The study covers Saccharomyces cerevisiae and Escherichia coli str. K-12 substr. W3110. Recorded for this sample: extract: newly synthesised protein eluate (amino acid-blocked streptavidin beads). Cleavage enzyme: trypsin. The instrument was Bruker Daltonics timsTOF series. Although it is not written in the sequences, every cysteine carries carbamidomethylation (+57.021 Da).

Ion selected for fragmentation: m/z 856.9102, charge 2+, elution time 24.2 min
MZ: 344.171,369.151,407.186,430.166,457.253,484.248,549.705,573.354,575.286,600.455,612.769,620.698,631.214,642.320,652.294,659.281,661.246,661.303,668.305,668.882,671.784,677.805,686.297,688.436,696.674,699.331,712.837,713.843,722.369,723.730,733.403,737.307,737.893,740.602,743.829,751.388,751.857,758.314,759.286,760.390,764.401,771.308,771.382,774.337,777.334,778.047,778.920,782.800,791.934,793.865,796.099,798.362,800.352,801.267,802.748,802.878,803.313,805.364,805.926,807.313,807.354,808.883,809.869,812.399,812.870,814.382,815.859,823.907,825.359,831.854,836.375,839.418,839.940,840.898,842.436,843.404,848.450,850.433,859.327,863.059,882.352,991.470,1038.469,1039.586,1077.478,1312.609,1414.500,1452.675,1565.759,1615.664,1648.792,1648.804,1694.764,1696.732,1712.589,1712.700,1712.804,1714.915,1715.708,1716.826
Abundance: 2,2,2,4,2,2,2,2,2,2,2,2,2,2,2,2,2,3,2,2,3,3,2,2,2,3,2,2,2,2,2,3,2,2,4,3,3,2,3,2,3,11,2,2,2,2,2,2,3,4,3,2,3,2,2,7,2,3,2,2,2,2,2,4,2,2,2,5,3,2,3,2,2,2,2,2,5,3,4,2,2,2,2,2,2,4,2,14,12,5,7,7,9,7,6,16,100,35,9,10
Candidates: no confident match